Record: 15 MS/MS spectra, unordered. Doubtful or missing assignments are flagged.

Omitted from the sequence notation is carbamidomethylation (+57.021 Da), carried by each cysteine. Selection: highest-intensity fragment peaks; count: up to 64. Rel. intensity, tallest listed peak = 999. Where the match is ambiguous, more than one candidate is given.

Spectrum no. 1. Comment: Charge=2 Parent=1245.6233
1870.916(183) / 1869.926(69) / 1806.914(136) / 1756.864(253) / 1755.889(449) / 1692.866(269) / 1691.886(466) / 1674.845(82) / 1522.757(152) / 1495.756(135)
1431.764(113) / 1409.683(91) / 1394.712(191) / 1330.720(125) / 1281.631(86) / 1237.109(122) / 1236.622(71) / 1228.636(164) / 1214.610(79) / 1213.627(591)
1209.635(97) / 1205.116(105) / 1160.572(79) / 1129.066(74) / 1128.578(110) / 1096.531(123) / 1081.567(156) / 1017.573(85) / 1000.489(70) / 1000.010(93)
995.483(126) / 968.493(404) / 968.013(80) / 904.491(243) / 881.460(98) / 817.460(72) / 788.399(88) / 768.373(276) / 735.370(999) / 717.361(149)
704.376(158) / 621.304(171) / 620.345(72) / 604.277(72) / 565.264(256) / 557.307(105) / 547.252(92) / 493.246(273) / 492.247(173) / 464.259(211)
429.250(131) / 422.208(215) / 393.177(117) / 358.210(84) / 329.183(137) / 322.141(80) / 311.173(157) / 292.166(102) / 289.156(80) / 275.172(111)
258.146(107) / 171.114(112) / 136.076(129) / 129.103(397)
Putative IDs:
1. AVTGYKDPYTGQQISLFQAM[Oxidation]QK, 99%
Error: +2.4 ppm
Matched intensity: 82%
Species: Homo sapiens
Fragment annotation: y2 275.172, y3 422.208, y4 493.246, y5 621.304, y6 768.373, y7 881.460, y8 968.493, y9 1081.567, y10 1209.635, y12 1394.712, y13 1495.756, y15 1755.889, y16 1870.916, y17++ 1000.010, y20++ 1160.572, b2 171.114, b4 329.183, b5 492.247, b6 620.345, b7 735.370, b9 995.483, b10 1096.531, b12 1281.631, b13 1409.683, b14 1522.757, b17 1869.926, y1-H2O 129.103, y2-NH3 258.146, y3-CH4SO 358.210, y4-CH4SO 429.250, y5-CH4SO 557.307, y5-NH3 604.277, y6-CH4SO 704.376, y7-CH4SO 817.460, y8-CH4SO 904.491, y9-CH4SO 1017.573, y12-CH4SO 1330.720, y13-CH4SO 1431.764, y15-CH4SO 1691.886, y16-CH4SO 1806.914, y20-CH4SO++ 1128.578, b4-H2O 311.173, b7-H2O 717.361, precursor-CH4SO++ 1213.627, precursor-H2O++ 1236.622, precursor-NH3++ 1237.109, internal YK 292.166, internal TGY 322.141, internal PYTGQ 547.252, imm. Y 136.076

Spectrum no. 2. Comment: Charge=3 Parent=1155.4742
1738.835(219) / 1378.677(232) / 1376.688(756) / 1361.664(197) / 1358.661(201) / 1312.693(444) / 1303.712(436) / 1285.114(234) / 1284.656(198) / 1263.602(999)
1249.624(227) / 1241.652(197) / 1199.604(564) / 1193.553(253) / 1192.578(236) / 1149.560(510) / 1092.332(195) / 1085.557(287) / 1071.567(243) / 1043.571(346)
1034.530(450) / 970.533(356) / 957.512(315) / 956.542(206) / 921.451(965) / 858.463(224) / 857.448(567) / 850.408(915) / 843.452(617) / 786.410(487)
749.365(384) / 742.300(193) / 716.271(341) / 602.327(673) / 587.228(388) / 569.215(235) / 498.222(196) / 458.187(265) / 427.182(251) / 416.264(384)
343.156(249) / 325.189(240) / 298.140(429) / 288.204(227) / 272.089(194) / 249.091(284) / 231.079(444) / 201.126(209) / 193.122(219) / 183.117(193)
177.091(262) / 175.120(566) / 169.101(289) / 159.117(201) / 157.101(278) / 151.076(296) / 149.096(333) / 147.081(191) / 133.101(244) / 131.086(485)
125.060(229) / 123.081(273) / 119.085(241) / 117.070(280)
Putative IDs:
1. DSSPAEECDDCDSCVM[Oxidation]TLLNDLATM[Oxidation]GEQLR, 90%
Error: +5.1 ppm
Matched intensity: 53%
Species: Homo sapiens
Fragment annotation: y1 175.120, y2 288.204, y3 416.264, y5 602.327, y6 749.365, y7 850.408, y8 921.451, y9 1034.530, y10 1149.560, y11 1263.602, y12 1376.688, b5 458.187, b6 587.228, b7 716.271, y7-CH4SO 786.410, y8-CH4SO 857.448, y9-CH4SO 970.533, y10-CH4SO 1085.557, y11-CH4SO 1199.604, y12-CH4SO 1312.693, y12-H2O 1358.661, b3-H2O 272.089, b6-H2O 569.215, internal PAE 298.140, internal PAEE 427.182

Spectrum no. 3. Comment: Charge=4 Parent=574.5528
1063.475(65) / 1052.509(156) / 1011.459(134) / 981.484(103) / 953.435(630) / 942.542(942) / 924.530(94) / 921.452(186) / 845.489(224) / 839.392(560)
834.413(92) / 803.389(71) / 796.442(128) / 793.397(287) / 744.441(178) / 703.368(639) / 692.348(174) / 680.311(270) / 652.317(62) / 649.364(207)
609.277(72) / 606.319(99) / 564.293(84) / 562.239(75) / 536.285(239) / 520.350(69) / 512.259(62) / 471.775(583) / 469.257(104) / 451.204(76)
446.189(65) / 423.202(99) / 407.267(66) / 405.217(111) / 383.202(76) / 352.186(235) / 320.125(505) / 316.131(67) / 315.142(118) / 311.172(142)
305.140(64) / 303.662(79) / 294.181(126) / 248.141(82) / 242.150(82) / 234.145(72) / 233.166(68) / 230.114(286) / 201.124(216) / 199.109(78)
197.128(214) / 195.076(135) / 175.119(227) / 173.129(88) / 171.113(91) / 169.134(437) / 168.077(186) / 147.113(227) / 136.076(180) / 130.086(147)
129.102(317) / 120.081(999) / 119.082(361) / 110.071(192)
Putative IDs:
1. TQANHGALQFGDIPTSHLLFK, 99%
Error: +0.6 ppm
Matched intensity: 50%
Species: Homo sapiens
Fragment annotation: y1 147.113, y2 294.181, y3 407.267, y4 520.350, y6 744.441, y7 845.489, y8 942.542, y8++ 471.775, b2 230.114, b6 609.277, b6++ 305.140, b7 680.311, b8 793.397, b9 921.452, y1-H2O 129.102, y1-NH3 130.086, y8-H2O 924.530, a7 652.317, internal GAL 242.150, internal FGD 320.125, internal PTSH 423.202, internal QANH 451.204, internal PTSHL 536.285, internal PTSHLL 649.364, imm. H 110.071, imm. F 120.081

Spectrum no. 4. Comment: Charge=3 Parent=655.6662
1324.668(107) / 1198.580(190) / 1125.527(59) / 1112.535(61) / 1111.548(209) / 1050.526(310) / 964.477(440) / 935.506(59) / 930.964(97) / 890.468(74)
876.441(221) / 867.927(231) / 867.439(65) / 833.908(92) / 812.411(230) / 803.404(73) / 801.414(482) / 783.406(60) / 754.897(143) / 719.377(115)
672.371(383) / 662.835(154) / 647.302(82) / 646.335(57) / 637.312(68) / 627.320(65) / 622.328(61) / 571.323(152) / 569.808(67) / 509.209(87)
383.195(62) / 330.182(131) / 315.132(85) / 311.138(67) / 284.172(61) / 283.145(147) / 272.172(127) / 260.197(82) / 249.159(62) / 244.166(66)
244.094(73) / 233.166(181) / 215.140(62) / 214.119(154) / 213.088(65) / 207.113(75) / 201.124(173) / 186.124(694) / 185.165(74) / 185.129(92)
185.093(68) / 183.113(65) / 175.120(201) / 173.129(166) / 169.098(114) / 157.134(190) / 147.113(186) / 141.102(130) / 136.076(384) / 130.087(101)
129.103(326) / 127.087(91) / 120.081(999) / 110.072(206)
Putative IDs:
1. NVQDAIADAEQRGEHALK, 99%
Error: +2.8 ppm
Matched intensity: 35%
Species: Homo sapiens
Fragment annotation: y1 147.113, y2 260.197, y10++ 569.808, y11++ 627.320, y12 1324.668, y12++ 662.835, y13++ 719.377, y14++ 754.897, y15++ 812.411, y16++ 876.441, b2 214.119, y1-H2O 129.103, y1-NH3 130.087, y9-NH3 1050.526, y15-H2O++ 803.404, y16-H2O++ 867.439, y16-NH3++ 867.927, a2 186.124, internal QDA 315.132, imm. H 110.072

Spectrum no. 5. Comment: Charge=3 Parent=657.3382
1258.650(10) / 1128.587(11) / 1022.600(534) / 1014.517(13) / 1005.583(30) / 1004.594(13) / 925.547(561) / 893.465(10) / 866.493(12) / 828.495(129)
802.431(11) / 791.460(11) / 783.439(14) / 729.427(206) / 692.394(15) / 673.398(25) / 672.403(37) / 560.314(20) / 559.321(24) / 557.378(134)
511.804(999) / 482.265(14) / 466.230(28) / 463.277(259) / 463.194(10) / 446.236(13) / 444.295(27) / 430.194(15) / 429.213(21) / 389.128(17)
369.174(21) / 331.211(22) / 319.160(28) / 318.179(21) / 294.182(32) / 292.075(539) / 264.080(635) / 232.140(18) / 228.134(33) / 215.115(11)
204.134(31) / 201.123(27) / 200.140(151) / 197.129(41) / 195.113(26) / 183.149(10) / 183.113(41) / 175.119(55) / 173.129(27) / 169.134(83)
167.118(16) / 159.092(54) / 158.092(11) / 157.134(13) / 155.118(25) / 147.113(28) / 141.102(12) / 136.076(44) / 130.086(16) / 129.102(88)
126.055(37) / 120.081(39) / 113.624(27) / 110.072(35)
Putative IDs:
1. NLGNWKEEAQQLLQNGK, 90%
Error: -4.5 ppm
Matched intensity: 10%
Species: Homo sapiens
Fragment annotation: y1 147.113, y2 204.134, y3 318.179, y4 446.236, y5 559.321, y6 672.403, b2 228.134, y1-H2O 129.102, y1-NH3 130.086, y4-NH3 429.213, y7-NH3 783.439, a2 200.140, imm. W 159.092

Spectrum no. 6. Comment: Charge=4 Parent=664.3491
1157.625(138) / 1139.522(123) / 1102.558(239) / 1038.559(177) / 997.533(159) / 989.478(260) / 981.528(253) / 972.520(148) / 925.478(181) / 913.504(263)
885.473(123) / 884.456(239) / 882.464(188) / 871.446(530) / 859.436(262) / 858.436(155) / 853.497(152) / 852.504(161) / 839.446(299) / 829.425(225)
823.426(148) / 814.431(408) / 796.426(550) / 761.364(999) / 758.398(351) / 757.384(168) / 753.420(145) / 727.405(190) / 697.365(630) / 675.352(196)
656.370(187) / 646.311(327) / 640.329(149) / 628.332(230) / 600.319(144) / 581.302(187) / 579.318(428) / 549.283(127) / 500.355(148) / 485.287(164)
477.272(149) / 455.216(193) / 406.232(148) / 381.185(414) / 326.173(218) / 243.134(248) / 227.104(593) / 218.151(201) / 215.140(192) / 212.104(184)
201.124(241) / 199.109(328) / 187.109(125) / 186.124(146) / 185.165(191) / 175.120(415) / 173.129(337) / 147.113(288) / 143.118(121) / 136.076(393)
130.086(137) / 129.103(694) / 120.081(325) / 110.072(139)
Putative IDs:
1. IKGDVDVSVPEVEGKLEVPDM[Oxidation]NIR, 90%
Error: +1.5 ppm
Matched intensity: 46%
Species: Homo sapiens
Fragment annotation: y1 175.120, y4 549.283, y6 761.364, y6++ 381.185, y8 989.478, y9 1102.558, y13++ 758.398, y15++ 871.446, y15+++ 581.302, b6 628.332, b7 727.405, b8 814.431, b9 913.504, y4-CH4SO 485.287, y6-CH4SO 697.365, y8-CH4SO 925.478, y9-CH4SO 1038.559, y15-CH4SO++ 839.446, b4-NH3++ 199.109, b8-H2O 796.426, b13-H2O++ 675.352, internal VPE 326.173, internal PEVE 455.216, internal PEVEGK 640.329

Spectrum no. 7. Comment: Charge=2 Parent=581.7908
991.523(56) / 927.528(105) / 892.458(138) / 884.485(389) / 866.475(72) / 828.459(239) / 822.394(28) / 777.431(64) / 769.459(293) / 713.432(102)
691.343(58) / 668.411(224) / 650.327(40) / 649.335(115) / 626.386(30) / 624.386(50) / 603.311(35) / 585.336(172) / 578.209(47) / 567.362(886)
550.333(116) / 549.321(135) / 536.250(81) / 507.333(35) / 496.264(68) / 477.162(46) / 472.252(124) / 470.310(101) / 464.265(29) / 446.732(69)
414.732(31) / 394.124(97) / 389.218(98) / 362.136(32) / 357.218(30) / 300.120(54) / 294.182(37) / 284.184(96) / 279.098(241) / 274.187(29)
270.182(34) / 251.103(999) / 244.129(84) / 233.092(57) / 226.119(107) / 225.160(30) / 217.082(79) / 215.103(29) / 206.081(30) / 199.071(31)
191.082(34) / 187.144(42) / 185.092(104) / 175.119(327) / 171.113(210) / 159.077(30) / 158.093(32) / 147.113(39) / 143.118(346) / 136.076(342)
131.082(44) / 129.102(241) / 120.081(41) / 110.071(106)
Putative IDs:
1. DYDTTPPVVR, 99%
Error: +0.4 ppm
Matched intensity: 55%
Species: Bos taurus
Fragment annotation: y1 175.119, y2 274.187, y4 470.310, y5 567.362, y5++ 284.184, y6 668.411, y7 769.459, y8 884.485, b2 279.098, b3 394.124, y1-NH3 158.093, y5-NH3 550.333, y8-H2O 866.475, b4-H2O 477.162, b5-H2O 578.209, a2 251.103, internal DT-H2O 199.071, internal DT 217.082, internal PPV 294.182, imm. Y 136.076

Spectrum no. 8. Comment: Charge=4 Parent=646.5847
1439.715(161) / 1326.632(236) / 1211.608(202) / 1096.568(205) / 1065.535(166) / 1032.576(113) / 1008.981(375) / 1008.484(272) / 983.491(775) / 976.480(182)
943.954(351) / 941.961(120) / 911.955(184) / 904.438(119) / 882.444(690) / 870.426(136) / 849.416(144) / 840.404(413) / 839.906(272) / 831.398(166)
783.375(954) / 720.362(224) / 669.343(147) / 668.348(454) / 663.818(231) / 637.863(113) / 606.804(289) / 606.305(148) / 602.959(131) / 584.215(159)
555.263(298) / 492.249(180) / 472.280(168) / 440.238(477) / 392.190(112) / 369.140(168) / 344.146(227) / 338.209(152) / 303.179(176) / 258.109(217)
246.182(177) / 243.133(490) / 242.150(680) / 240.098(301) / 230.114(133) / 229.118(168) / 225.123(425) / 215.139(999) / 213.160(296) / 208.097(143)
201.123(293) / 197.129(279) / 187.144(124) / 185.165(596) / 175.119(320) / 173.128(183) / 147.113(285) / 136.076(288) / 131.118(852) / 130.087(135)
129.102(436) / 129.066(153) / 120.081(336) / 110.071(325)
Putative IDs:
1. ELLVIEFSSRPGQHELM[Oxidation]EPEVK, 90%
Error: +1.8 ppm
Matched intensity: 40%
Species: Homo sapiens
Fragment annotation: y1 147.113, y2 246.182, y4 472.280, y13++ 783.375, y15++ 870.426, y16++ 943.954, y17++ 1008.484, b2 243.133, y1-H2O 129.102, y1-NH3 130.087, y9-H2O++ 555.263, y16-CH4SO++ 911.955, y17-CH4SO++ 976.480, b2-H2O 225.123, b3-H2O 338.209, b17-NH3++ 983.491, a2 215.139, imm. H 110.071, imm. F 120.081, y17++ 13C 1008.981

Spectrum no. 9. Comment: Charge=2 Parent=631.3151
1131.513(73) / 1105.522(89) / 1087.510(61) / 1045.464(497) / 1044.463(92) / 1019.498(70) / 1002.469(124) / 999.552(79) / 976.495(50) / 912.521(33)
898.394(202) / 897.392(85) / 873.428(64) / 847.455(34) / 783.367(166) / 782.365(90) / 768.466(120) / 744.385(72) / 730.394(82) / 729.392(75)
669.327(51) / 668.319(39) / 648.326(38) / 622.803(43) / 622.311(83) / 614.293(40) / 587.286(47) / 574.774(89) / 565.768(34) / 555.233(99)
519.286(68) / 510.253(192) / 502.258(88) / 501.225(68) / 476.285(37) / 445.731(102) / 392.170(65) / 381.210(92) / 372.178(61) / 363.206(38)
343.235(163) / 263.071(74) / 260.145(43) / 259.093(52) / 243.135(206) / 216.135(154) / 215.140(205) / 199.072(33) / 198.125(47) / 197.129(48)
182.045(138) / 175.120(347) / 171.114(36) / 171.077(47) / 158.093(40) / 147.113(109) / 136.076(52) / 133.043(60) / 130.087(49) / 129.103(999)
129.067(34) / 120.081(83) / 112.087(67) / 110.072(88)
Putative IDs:
1. LEEELEGMRR, 99%
Error: +1.9 ppm
Matched intensity: 35%
Species: Homo sapiens
Fragment annotation: y1 175.120, y4 519.286, y5 648.326, y6++ 381.210, y7++ 445.731, y8 1019.498, y8++ 510.253, y9++ 574.774, b2 243.135, b3 372.178, b4 501.225, b9 1087.510, y1-NH3 158.093, y4-NH3 502.258, y6-NH3 744.385, y7-NH3 873.428, y8-NH3 1002.469, y9-NH3 1131.513, y9-H2O++ 565.768, b7-H2O 782.365, a2 215.140, precursor-H2O++ 622.311, precursor-NH3++ 622.803, imm. R-NH3 112.087

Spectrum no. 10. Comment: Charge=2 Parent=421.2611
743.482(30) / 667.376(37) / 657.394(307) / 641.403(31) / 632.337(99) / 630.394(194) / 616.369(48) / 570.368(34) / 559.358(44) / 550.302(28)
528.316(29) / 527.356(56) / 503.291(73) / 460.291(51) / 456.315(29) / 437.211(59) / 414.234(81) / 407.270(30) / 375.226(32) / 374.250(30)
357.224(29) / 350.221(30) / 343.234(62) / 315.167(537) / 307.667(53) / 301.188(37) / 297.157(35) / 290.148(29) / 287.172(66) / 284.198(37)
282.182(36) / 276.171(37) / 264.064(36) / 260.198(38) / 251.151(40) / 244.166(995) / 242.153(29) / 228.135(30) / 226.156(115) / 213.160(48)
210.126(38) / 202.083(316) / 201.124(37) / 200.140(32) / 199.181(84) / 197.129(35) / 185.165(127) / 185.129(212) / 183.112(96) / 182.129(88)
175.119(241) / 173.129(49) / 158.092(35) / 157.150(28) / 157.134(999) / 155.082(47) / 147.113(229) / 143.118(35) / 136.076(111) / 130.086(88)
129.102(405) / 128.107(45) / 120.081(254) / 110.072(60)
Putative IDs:
1. ALSNLVPK, 99%
Error: +0.9 ppm
Matched intensity: 67%
Species: Homo sapiens
Fragment annotation: y1 147.113, y2 244.166, y3 343.234, y4 456.315, y5 570.368, y6 657.394, b2 185.129, y1-H2O 129.102, y1-NH3 130.086, y2-H2O 226.156, a2 157.134, internal LS-CO 173.129, internal LS-H2O 183.112, internal LV-CO 185.165, internal VP 197.129, internal NL-CO 200.140, internal LS 201.124, internal SN 202.083, internal LV 213.160, internal NL 228.135, internal LSN-H2O 297.157, internal LSN 315.167, internal SNLV 414.234

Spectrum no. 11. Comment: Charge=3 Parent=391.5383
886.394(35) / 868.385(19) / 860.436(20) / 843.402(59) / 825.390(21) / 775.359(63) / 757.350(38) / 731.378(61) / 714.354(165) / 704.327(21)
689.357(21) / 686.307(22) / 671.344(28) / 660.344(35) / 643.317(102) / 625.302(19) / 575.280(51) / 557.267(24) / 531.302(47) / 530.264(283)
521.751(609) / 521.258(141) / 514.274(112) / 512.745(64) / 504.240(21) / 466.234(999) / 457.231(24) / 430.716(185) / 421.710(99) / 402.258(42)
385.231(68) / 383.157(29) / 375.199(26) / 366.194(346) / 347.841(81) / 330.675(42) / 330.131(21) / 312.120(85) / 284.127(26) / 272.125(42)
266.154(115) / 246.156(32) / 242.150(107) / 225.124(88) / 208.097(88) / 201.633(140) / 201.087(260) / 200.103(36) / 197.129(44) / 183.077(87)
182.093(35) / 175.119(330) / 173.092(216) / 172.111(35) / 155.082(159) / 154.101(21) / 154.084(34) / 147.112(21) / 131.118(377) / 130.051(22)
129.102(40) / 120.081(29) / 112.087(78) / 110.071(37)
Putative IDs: no reliable match

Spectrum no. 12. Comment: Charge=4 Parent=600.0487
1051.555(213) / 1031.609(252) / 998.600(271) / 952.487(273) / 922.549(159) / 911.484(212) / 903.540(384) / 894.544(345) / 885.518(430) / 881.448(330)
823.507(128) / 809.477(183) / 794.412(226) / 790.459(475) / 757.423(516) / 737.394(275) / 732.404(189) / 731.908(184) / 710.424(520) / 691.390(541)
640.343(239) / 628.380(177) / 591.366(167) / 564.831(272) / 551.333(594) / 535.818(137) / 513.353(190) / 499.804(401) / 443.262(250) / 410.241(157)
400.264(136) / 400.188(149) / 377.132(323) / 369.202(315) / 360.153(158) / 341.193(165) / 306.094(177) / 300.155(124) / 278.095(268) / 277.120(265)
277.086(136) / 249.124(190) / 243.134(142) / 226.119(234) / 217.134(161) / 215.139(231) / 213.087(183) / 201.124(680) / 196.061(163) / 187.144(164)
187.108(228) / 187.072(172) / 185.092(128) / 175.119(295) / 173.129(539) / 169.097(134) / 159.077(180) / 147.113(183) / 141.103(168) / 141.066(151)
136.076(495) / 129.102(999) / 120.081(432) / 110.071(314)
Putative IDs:
1. ADIEM[Oxidation]PFDPSKVVASGPGLEHGK, 99%
Error: -1.0 ppm
Matched intensity: 31%
Species: Homo sapiens
Fragment annotation: y1 147.113, y3 341.193, y6 640.343, y7 737.394, y7++ 369.202, y8 794.412, y9 881.448, y10 952.487, y11 1051.555, y15++ 731.908, y18++ 911.484, b2 187.072, b3 300.155, y1-H2O 129.102, y2-NH3 187.108, a2 159.077, internal PFD 360.153, imm. H 110.071, imm. F 120.081, y15++ 13C 732.404

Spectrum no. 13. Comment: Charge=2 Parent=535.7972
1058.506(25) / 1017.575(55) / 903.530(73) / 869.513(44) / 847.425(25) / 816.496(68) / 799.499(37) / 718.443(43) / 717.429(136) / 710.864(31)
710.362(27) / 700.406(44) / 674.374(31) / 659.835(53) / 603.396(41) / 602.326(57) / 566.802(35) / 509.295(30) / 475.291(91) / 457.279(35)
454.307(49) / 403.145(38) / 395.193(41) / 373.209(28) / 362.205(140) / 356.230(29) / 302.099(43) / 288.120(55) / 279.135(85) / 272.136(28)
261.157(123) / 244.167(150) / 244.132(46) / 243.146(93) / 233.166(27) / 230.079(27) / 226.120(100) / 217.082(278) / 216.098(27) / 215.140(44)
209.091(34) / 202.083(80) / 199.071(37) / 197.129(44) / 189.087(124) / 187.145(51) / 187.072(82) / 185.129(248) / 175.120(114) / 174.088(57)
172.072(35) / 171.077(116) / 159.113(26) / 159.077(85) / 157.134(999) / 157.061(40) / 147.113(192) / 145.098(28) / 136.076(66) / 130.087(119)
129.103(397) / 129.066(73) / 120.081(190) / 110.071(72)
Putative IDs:
1. NSSNTLPIPK, 90%
Error: +2.9 ppm
Matched intensity: 19%
Species: Homo sapiens
Fragment annotation: y1 147.113, y2 244.167, y4 454.307, y8 869.513, b2 202.083, y1-H2O 129.103, y1-NH3 130.087, a2 174.088

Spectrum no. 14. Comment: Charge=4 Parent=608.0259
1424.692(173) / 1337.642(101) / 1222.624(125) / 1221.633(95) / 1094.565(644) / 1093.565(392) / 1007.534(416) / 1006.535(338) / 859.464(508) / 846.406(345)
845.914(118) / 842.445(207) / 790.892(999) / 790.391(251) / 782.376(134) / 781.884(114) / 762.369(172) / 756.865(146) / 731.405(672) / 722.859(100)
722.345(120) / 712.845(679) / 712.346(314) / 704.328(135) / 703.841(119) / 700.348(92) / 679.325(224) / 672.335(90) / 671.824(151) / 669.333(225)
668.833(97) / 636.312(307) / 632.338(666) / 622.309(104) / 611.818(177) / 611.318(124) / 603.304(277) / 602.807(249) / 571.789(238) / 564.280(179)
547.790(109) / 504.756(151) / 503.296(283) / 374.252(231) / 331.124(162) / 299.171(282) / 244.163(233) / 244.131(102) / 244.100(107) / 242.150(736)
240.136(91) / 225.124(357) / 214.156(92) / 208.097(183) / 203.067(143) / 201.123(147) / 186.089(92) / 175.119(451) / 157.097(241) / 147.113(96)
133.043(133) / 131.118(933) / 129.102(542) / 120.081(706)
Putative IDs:
1. NRIENRFPDEATCM[Oxidation]GFCAPK, 90%
Error: +0.9 ppm
Matched intensity: 17%
Species: Homo sapiens
Fragment annotation: y1 147.113, y2 244.163, y5 622.309, y6 679.325, b9++ 571.789, b10++ 636.312, b11++ 671.824, b12++ 722.345, y1-H2O 129.102, imm. F 120.081, imm. C(cam) 133.043

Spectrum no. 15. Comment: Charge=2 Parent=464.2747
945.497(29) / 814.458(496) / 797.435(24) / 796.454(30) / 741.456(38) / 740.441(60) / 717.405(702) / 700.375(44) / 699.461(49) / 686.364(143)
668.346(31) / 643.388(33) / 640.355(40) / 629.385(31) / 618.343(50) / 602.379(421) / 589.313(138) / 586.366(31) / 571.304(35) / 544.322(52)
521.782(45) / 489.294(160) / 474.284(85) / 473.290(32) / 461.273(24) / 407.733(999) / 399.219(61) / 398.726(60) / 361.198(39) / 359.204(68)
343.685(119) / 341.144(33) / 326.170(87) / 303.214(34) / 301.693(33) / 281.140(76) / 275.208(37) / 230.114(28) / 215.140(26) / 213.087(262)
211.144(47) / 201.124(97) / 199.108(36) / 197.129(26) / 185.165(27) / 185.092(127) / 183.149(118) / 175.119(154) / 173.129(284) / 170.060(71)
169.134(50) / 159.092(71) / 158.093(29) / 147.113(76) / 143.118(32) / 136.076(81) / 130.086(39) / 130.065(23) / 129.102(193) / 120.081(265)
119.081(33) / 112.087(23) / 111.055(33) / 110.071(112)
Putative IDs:
1. LPDLWRK, 99%
Error: +1.1 ppm
Matched intensity: 61%
Species: Homo sapiens
Fragment annotation: y1 147.113, y2 303.214, y3 489.294, y4 602.379, y4++ 301.693, y5 717.405, y5++ 359.204, y6 814.458, y6++ 407.733, b2 211.144, b3 326.170, y1-H2O 129.102, y1-NH3 130.086, y5-NH3 700.375, y6-H2O 796.454, y6-NH3 797.435, y6-H2O++ 398.726, y6-NH3++ 399.219, a2 183.149, internal PD-CO 185.092, internal PD 213.087, imm. R-NH3 112.087, imm. W 159.092

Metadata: The sample was prepared from Homo sapiens. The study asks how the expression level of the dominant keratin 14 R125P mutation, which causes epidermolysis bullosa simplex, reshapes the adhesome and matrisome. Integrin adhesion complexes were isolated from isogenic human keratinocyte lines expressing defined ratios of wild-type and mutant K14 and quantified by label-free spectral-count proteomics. The digest was prepared with trypsin. Instrument of acquisition: Q Exactive HF.